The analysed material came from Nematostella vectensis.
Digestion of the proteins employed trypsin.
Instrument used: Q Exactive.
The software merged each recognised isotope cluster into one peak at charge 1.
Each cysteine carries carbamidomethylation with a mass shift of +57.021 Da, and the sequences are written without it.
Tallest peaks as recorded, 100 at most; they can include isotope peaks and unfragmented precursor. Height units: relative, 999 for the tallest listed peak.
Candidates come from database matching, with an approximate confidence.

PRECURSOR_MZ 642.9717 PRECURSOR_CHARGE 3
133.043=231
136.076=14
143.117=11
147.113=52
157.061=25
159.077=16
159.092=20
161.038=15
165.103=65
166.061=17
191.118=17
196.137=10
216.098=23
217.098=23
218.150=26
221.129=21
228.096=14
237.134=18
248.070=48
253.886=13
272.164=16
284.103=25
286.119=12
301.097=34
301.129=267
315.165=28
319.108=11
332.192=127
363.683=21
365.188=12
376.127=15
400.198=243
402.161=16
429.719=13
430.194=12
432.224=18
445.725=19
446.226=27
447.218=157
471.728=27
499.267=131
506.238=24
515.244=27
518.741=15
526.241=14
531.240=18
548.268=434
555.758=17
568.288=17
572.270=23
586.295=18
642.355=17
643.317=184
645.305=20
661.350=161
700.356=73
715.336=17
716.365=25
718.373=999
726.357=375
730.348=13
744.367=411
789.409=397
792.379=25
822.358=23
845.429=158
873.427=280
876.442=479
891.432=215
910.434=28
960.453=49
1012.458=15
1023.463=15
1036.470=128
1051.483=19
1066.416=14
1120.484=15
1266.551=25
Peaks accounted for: 718.373 -> y7+, 876.442 -> y9+, 548.268 -> y5+, 744.367 -> b7+, 789.409 -> y8+, 726.357 -> b7-H2O+, 873.427 -> b8-H2O+, 301.129 -> b2+, 400.198 -> b3+, 133.043 -> imm(C(cam)), 891.432 -> b8+, 661.350 -> y6+, 447.218 -> y4+, 499.267 -> b4+, 1036.470 -> y10+, 332.192 -> y3+, 700.356 -> y7-H2O+, 147.113 -> y1+, 248.070 -> internal-CS, 301.097 -> internal-CSA-H2O, 315.165 -> y3-NH3+, 446.226 -> b8++, 218.150 -> y2+, 1266.551 -> b12+, 216.098 -> internal-SAG, 363.683 -> b7-H2O++, 531.240 -> y5-NH3+, 237.134 -> internal-HV, 586.295 -> b5+, 568.288 -> b5-H2O+, 402.161 -> internal-TDNA, 159.077 -> internal-GT, 1120.484 -> b10-H2O+, 376.127 -> internal-CSAG, 518.741 -> y10++, 526.241 -> b9++, 136.076 -> imm(Y), 429.719 -> y9-H2O++, 430.194 -> y4-NH3+, 319.108 -> internal-CSA
Candidate peptides:
* YHVVSGTFCSAGLTDNAK	0.99
Chemical formula: C83H127N23O28S | Theoretical neutral mass: 1925.8942 Da | Intensity explained: 84% | Bonds covered: 15 of 17 | From protein: FAS1 domain-containing protein (NEMVEDRAFT_v1g170371, A7SGF7) | Precursor neutral mass: 1925.893 Da | Residues whose order the peaks leave open: Y1-H2, G6-T7